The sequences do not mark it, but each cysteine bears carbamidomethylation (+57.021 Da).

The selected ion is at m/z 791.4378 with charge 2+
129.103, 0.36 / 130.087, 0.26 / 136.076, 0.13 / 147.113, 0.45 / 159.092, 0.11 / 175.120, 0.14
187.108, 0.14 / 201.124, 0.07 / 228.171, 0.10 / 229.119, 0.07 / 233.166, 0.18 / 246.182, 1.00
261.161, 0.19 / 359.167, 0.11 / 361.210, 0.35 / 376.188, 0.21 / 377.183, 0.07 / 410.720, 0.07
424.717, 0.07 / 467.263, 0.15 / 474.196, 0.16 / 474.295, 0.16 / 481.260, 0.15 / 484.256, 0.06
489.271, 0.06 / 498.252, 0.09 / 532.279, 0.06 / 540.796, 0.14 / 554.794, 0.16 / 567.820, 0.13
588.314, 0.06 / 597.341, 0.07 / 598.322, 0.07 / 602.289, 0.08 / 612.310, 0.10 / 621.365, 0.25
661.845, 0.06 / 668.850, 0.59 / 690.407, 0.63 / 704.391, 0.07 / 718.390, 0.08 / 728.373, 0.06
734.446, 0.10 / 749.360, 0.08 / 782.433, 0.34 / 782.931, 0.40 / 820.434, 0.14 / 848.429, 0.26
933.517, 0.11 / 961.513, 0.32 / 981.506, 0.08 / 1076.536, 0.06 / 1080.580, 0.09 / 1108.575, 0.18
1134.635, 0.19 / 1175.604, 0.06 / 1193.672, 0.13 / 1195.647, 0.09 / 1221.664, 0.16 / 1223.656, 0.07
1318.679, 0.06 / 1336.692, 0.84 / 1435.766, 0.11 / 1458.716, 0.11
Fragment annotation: 129.103 y1-H2O | 130.087 y1-NH3 | 147.113 y1 | 201.124 internal LD-CO | 228.171 y2-H2O | 229.119 internal LD | 233.166 internal IF-CO | 246.182 y2 | 261.161 internal IF | 359.167 b3 | 361.210 y3 | 376.188 internal FLD | 424.717 b7(2+) | 474.196 b4 | 474.295 y4 | 481.260 b8(2+) | 489.271 internal IFLD | 554.794 b9(2+) | 602.289 b5 | 621.365 y5 | 668.850 b11(2+) | 690.407 y11(2+) | 718.390 b12(2+) | 734.446 y6 | 749.360 b6 | 782.433 p-H2O(2+) | 782.931 p-NH3(2+) | 820.434 a7 | 848.429 b7 | 933.517 a8 | 961.513 b8 | 1080.580 a9 | 1108.575 b9 | 1193.672 a10 | 1221.664 b10 | 1318.679 b11-H2O | 1336.692 b11 | 1435.766 b12
Hits: {"SDRDKFVIFLDVK": "99%"}
Modified residues: none
Molecular formula: C73H116N18O21
Calculated monoisotopic mass: 1580.8562 Da
Bonds covered: 11 of 12
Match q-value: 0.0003
Protein: Alpha-crystallin A chain (CRYAA, P02489)
Taxon: Homo sapiens
Order not shown by the fragments: S1-D2

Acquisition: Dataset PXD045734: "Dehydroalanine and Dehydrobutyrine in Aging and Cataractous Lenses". This sample is of Homo sapiens origin. Sample conditions: material: lens fiber cells; extract: urea-insoluble fraction; lens region: outer nucleus. Protease for the digest: trypsin. Note that the data were acquired on Q Exactive with HCD fragmentation.